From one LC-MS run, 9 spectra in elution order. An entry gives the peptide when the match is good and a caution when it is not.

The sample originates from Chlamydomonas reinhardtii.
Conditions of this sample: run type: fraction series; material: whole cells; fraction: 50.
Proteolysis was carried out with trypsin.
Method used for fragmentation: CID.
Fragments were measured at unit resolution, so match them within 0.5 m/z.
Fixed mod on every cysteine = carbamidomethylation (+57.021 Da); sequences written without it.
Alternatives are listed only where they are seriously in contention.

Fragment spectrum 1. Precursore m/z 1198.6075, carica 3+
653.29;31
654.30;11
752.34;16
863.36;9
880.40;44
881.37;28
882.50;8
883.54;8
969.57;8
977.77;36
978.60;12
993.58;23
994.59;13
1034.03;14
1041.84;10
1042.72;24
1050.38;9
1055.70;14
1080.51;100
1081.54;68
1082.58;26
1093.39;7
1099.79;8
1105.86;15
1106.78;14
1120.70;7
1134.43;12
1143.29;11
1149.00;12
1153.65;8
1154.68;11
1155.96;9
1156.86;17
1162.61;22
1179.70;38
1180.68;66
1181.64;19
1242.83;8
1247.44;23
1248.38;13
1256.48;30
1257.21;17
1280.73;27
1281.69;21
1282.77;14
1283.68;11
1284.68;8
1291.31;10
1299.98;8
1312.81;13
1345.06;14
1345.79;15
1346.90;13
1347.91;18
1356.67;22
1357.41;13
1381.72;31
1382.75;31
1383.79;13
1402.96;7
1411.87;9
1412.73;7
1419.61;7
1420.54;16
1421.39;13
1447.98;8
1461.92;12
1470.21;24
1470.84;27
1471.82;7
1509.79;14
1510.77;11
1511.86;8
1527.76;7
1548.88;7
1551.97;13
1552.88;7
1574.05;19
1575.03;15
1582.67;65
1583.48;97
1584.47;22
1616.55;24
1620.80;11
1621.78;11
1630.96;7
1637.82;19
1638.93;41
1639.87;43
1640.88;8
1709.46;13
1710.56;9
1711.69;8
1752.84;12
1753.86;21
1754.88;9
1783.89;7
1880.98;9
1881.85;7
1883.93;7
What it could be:
1. NTVIPTKKSQ[Deamidated]TFTTYQDQQTTVSIQVYEGER isolated at M+2: weak
2. N[Deamidated]TVIPTKKSQTFTTYQDQQTTVSIQVYEGER isolated at M+2: very weak
3. NTVIPTKKSQTFTTYQ[Deamidated]DQQTTVSIQVYEGER isolated at M+2: very weak
4. NTVIPTKKSQTFTTYQDQQTTVSIQVYEGER isolated at M+3: very weak
Either deamidation, or the instrument picked a heavier isotope.
Organism: Chlamydomonas reinhardtii | Observed mass: 3592.801 Da (M+2 peak)
Explained peaks (top candidate): 653.29 is y5; 654.30 is y5 isotope; 752.34 is y6; 880.40 is y7; 881.37 is y7 isotope; 969.57 is b9; 977.77 is b17^2; 993.58 is y8; 994.59 is y8 isotope; 1080.51 is y9; 1081.54 is y9 isotope; 1093.39 is y28^3; 1156.86 is b20^2; 1162.61 is y10-NH3; 1179.70 is y10; 1256.48 is b22^2; 1280.73 is y11; 1281.69 is y11 isotope; 1291.31 is b23-H2O^2; 1356.67 is b24^2; 1381.72 is y12; 1382.75 is y12 isotope; 1411.87 is b25-H2O^2; 1419.61 is y24^2; 1470.21 is b26^2; 1509.79 is y13; 1510.77 is y13 isotope; 1548.88 is b14; 1551.97 is b27^2; 1582.67 is y27^2; 1616.55 is b28^2; 1620.80 is y14-NH3; 1621.78 is y14-NH3 isotope; 1637.82 is y14; 1709.46 is b30^2; 1752.84 is y15; 1880.98 is y16; 1881.85 is y16 isotope

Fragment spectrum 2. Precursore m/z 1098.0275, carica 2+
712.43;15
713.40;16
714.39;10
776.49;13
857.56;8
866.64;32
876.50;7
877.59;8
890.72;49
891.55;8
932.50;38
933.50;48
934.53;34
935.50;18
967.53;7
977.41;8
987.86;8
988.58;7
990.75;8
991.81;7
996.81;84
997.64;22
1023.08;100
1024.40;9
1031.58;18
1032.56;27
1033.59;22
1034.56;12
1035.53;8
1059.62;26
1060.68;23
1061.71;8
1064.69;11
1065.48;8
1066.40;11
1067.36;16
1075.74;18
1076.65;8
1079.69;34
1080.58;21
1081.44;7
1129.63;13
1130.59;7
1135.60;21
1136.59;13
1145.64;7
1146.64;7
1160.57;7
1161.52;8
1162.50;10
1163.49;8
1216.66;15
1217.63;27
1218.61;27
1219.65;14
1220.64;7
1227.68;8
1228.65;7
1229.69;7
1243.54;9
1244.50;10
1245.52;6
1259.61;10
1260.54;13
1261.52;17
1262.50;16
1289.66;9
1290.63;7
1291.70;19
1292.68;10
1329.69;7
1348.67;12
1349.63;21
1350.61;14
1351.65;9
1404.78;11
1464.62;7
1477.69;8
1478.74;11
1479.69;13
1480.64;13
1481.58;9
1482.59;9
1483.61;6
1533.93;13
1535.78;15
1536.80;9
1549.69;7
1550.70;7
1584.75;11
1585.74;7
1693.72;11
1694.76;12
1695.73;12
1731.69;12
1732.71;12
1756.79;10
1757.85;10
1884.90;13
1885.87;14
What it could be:
1. AMPDMLMIRPAGGNETAGAYK isolated at M+1: very strong
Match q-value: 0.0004 | Organism: Chlamydomonas reinhardtii | Observed mass: 2194.040 Da (M+1 peak)
Explained peaks: 890.72 is y17^2; 967.53 is y10; 996.81 is y19^2; 1031.58 is a9; 1059.62 is b9; 1135.60 is y12; 1136.59 is y12 isotope; 1227.68 is b11; 1228.65 is b11 isotope; 1291.70 is y13; 1292.68 is y13 isotope; 1404.78 is y14; 1535.78 is y15; 1536.80 is y15 isotope; 1584.75 is b15; 1585.74 is b15 isotope; 1756.79 is b17; 1757.85 is b17 isotope; 1884.90 is b19; 1885.87 is b19 isotope

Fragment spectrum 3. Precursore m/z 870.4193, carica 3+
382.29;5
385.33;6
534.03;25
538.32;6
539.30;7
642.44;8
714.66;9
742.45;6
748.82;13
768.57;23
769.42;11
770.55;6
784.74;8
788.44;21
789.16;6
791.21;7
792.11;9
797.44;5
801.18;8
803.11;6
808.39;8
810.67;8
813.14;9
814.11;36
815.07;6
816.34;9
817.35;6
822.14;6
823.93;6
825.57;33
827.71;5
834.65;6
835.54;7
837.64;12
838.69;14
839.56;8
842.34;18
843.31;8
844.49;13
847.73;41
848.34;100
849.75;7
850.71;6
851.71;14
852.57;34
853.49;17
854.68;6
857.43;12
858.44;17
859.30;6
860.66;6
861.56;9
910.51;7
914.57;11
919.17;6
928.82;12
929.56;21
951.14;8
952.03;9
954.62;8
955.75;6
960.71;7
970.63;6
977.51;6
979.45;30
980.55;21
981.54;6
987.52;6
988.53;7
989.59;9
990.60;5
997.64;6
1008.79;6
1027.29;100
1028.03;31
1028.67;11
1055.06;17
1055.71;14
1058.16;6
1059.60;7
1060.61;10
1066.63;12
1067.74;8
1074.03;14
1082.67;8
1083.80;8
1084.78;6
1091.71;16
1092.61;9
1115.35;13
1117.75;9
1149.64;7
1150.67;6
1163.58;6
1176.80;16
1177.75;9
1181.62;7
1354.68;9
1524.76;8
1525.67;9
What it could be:
1. QQGLEPVGGEGEVFDPNLHEAVMR isolated at M+1: moderate
2. QQGLEPVGGEGEVFDPN[Deamidated]LHEAVMR: very weak
Either deamidation, or the instrument picked a heavier isotope.
Organism: Chlamydomonas reinhardtii | Observed mass: 2608.236 Da (M+1 peak)
Explained peaks (top candidate): 534.03 is y9^2; 538.32 is b5-H2O; 539.30 is b5-NH3; 714.66 is y12^2 or b14^2; 742.45 is y6; 848.34 is b9-H2O; 928.82 is y17^2; 977.51 is b10-H2O; 1027.29 is y19^2; 1066.63 is y9; 1067.74 is y9 isotope; 1091.71 is y20^2; 1176.80 is y22^2

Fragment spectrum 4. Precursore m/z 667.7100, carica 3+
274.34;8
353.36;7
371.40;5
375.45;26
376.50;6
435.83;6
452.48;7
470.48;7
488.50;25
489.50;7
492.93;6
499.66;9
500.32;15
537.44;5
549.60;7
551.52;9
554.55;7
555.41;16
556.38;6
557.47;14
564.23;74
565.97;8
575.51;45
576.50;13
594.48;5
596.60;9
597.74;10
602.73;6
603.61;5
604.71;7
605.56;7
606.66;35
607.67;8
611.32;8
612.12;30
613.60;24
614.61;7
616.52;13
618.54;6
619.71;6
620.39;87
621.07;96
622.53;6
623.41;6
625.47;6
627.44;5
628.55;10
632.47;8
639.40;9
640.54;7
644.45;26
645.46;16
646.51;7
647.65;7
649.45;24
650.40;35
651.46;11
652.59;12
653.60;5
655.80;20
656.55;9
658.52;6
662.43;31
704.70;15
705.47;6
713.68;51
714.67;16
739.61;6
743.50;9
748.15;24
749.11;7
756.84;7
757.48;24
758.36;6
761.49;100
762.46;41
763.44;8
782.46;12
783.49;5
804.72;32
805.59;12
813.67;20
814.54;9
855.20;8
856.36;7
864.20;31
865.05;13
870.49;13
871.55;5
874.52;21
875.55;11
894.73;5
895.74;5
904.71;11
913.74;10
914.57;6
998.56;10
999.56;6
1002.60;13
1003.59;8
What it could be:
1. LRTEQELQQLVSSLTVR isolated at M+1: very strong
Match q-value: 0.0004 | Organism: Chlamydomonas reinhardtii | Observed mass: 2000.108 Da (M+1 peak)
Explained peaks: 274.34 is y2; 353.36 is b3-H2O; 371.40 is b3; 375.45 is y3; 376.50 is y3 isotope; 488.50 is y4; 489.50 is y4 isotope; 500.32 is b4; 564.23 is b9^2; 565.97 is y10^2; 575.51 is y5; 576.50 is y5 isotope; 620.39 is b10^2; 622.53 is y11^2; 628.55 is b5; 644.45 is y6-H2O; 662.43 is y6; 713.68 is b12^2; 743.50 is y7-H2O; 748.15 is b13-H2O^2; 757.48 is b6; 758.36 is b6 isotope; 761.49 is y7; 762.46 is y7 isotope; 804.72 is b14-H2O^2; 813.67 is b14^2; 864.20 is b15^2; 870.49 is b7; 871.55 is b7 isotope; 874.52 is y8; 875.55 is y8 isotope; 904.71 is b16-H2O^2; 913.74 is b16^2; 998.56 is b8; 999.56 is b8 isotope; 1002.60 is y9; 1003.59 is y9 isotope

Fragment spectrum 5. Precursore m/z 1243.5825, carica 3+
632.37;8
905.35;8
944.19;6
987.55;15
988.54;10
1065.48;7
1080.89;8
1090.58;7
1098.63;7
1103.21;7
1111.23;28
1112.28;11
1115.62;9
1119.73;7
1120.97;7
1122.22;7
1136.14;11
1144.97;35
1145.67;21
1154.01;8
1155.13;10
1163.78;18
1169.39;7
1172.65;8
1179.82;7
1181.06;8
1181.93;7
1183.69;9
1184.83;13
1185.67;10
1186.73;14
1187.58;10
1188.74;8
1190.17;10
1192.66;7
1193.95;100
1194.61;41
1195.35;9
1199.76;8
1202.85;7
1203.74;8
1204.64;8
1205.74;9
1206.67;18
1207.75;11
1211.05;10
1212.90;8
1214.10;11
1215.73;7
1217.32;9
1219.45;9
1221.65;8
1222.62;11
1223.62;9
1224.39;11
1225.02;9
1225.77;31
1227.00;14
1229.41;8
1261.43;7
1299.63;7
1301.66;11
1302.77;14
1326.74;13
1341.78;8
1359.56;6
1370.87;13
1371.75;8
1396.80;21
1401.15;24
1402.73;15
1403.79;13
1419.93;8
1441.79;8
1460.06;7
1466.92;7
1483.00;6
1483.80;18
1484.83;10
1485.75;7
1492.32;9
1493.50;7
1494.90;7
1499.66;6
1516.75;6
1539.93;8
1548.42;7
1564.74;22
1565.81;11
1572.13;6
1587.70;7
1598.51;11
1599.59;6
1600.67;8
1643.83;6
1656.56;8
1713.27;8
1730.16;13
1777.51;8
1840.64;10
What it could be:
1. YKM[Oxidation]LEESSQEEIDELQDQLTDAQNQITDLQR isolated at M+2: weak
2. YKM[Oxidation]LEESSQEEIDELQ[Deamidated]DQLTDAQNQITDLQR isolated at M+1: very weak
3. YKM[Oxidation]LEESSQEEIDELQDQ[Deamidated]LTDAQNQITDLQR isolated at M+1: very weak
4. YKM[Oxidation]LEESSQ[Deamidated]EEIDELQDQLTDAQNQITDLQR isolated at M+1: very weak
Either deamidation, or the instrument picked a heavier isotope.
Organism: Chlamydomonas reinhardtii | Observed mass: 3727.726 Da (M+2 peak)
Explained peaks (top candidate): 632.37 is y5; 944.19 is y16^2; 987.55 is y8; 988.54 is y8 isotope; 1098.63 is y9-NH3; 1115.62 is y9; 1186.73 is y10; 1187.58 is y10 isotope; 1301.66 is y11; 1370.87 is b23^2; 1402.73 is y12; 1403.79 is y12 isotope; 1483.80 is b12; 1484.83 is b12 isotope; 1548.42 is b26^2; 1643.83 is y14

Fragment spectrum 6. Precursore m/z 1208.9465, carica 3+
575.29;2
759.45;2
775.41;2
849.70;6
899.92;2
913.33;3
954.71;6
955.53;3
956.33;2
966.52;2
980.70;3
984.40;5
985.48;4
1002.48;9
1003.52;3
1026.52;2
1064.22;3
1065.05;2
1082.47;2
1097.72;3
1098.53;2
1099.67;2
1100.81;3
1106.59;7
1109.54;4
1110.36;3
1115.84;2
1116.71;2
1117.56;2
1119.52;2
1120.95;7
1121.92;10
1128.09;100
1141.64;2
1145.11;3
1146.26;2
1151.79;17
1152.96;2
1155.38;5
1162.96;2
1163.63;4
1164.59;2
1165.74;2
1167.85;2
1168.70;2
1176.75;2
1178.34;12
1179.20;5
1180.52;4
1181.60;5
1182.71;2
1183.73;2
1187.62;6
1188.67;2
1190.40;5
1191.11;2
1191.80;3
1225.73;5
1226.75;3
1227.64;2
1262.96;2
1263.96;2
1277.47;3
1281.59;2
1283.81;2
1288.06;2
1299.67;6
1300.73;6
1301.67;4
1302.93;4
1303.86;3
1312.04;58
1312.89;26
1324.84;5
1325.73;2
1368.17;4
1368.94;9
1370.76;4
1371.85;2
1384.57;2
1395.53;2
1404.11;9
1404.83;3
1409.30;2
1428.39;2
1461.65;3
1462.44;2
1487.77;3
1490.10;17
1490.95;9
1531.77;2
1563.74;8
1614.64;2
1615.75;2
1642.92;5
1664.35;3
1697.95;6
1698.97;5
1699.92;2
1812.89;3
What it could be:
1. GDAPGTM[Oxidation]GDALPAVDLGTGLTPLYVGAGGLHTCALLR isolated at M+1: strong
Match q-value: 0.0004 | Organism: Chlamydomonas reinhardtii | Observed mass: 3623.818 Da (M+1 peak)
Explained peaks: 1002.48 is b11; 1003.52 is b11 isotope; 1064.22 is y21^2; 1097.72 is y10; 1098.53 is y10 isotope; 1099.67 is b12; 1121.92 is y34-H2O^3; 1178.34 is y23^2; 1225.73 is y12; 1226.75 is y12 isotope; 1312.04 is y26^2; 1324.84 is y13; 1325.73 is y13 isotope; 1404.11 is y28^2; 1490.10 is y30^2; 1697.95 is y16; 1698.97 is y16 isotope

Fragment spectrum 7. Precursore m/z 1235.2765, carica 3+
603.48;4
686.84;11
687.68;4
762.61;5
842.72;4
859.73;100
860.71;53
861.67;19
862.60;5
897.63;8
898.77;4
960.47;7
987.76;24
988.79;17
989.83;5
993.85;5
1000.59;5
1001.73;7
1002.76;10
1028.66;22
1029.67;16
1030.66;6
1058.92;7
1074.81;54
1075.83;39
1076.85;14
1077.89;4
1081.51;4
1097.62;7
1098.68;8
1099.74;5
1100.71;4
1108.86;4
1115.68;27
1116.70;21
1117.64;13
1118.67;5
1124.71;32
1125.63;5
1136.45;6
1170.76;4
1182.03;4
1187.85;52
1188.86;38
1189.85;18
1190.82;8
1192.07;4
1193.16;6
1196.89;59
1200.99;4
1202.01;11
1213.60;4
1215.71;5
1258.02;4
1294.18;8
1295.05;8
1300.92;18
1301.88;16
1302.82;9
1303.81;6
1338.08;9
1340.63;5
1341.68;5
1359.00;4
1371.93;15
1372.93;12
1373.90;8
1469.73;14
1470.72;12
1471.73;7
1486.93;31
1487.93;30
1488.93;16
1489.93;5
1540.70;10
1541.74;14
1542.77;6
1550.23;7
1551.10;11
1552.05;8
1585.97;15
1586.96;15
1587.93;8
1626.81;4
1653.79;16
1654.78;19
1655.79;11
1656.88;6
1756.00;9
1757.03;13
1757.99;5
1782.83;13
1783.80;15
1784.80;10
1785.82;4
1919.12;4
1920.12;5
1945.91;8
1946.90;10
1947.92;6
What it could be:
1. DTDRDFFMSPQEAIEYGLVDAIISKPQMLQSR isolated at M+3: weak
2. DTDRDFFMSPQ[Deamidated]EAIEYGLVDAIISKPQMLQSR isolated at M+2: very weak
3. DTDRDFFMSPQEAIEYGLVDAIISKPQ[Deamidated]MLQSR isolated at M+2: very weak
4. DTDRDFFMSPQEAIEYGLVDAIISKPQMLQ[Deamidated]SR isolated at M+2: very weak
Either deamidation, or the instrument picked a heavier isotope.
Organism: Chlamydomonas reinhardtii | Observed mass: 3702.808 Da (M+3 peak)
Explained peaks (top candidate): 603.48 is b5; 686.84 is y12^2; 762.61 is y6; 859.73 is y7; 860.71 is y7 isotope; 897.63 is b7; 898.77 is b7 isotope; 960.47 is y17^2; 987.76 is y8; 988.79 is y8 isotope; 1028.66 is b8; 1029.67 is b8 isotope; 1058.92 is b18^2; 1074.81 is y9; 1075.83 is y9 isotope; 1081.51 is y19^2; 1097.62 is b9-H2O; 1115.68 is b9; 1187.85 is y10; 1188.86 is y10 isotope; 1258.02 is b22^2; 1294.18 is y23^2; 1300.92 is y11; 1301.88 is y11 isotope; 1340.63 is b11; 1341.68 is b11 isotope; 1371.93 is y12; 1372.93 is y12 isotope; 1469.73 is b12; 1486.93 is y13; 1487.93 is y13 isotope; 1540.70 is b13; 1550.23 is y27^2; 1585.97 is y14; 1586.96 is y14 isotope; 1653.79 is b14; 1654.78 is b14 isotope; 1756.00 is y16; 1782.83 is b15; 1783.80 is b15 isotope; 1919.12 is y17; 1920.12 is y17 isotope; 1945.91 is b16; 1946.90 is b16 isotope

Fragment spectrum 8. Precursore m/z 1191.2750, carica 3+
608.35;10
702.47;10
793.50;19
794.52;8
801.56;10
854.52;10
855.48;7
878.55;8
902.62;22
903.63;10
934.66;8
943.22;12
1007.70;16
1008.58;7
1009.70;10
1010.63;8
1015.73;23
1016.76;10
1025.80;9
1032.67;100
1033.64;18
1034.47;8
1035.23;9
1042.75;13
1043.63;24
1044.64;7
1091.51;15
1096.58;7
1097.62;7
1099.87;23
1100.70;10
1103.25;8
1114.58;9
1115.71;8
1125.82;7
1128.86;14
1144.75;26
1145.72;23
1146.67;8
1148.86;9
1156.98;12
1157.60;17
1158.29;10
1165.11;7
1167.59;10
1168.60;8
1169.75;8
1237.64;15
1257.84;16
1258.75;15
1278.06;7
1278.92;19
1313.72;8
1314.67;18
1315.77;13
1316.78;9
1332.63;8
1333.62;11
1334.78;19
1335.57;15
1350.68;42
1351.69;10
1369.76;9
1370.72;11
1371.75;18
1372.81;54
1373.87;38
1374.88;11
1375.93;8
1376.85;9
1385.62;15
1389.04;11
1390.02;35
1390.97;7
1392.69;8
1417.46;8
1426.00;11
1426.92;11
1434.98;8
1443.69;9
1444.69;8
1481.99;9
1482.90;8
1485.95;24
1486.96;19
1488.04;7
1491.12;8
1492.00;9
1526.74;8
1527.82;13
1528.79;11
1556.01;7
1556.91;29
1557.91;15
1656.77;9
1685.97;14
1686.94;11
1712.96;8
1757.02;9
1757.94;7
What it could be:
1. LGEHNIEPNYFEQNQAEALDLELTVLETLVK isolated at M+2: moderate
2. LGEHNIEPNYFEQN[Deamidated]QAEALDLELTVLETLVK isolated at M+1: very weak
Either deamidation, or the instrument picked a heavier isotope.
Organism: Chlamydomonas reinhardtii | Observed mass: 3570.803 Da (M+2 peak)
Explained peaks (top candidate): 702.47 is y6; 793.50 is b7; 794.52 is b7 isotope; 801.56 is y7; 902.62 is y8; 903.63 is y8 isotope; 943.22 is y17^2 or b16^2; 1007.70 is b17^2; 1015.73 is y9; 1016.76 is y9 isotope; 1128.86 is y20^2; 1144.75 is y10; 1145.72 is y10 isotope; 1167.59 is b10; 1168.60 is b10 isotope; 1257.84 is y11; 1258.75 is y11 isotope; 1278.06 is b22^2; 1314.67 is b11; 1315.77 is b11 isotope; 1334.78 is b23^2; 1372.81 is y12; 1373.87 is y12 isotope; 1434.98 is b25^2; 1443.69 is b12; 1444.69 is b12 isotope; 1485.95 is y13; 1486.96 is y13 isotope; 1556.01 is b27^2; 1556.91 is y14; 1557.91 is y14 isotope; 1685.97 is y15 or b14; 1757.02 is y16; 1757.94 is y16 isotope

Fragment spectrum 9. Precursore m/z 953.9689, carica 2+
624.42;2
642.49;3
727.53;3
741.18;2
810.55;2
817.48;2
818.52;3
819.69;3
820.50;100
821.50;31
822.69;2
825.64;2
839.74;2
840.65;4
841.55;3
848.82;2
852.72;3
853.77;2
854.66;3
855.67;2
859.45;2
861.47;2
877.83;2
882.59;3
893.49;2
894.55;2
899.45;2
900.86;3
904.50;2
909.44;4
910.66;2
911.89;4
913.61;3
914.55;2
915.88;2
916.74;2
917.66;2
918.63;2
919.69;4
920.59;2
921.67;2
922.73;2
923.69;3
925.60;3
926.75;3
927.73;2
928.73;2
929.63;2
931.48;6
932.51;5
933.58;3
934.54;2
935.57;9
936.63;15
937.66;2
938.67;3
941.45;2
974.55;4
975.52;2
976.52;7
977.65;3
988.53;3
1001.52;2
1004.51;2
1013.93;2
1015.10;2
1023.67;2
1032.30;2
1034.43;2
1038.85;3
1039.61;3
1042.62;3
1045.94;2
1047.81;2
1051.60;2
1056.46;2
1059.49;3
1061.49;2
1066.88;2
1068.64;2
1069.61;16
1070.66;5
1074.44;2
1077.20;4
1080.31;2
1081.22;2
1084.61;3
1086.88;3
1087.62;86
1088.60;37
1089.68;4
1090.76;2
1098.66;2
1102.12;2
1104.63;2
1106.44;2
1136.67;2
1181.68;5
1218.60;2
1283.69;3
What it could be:
1. IDSIMEELGVPVQVFAC: moderate
Observed mass: 1905.923 Da
Explained peaks: 818.52 is b7; 820.50 is y7; 821.50 is y7 isotope; 913.61 is b8-H2O; 914.55 is b8-H2O isotope; 931.48 is b8; 976.52 is y9; 977.65 is y9 isotope; 988.53 is b9; 1069.61 is b10-H2O; 1070.66 is b10-H2O isotope; 1087.62 is b10; 1088.60 is b10 isotope; 1283.69 is b12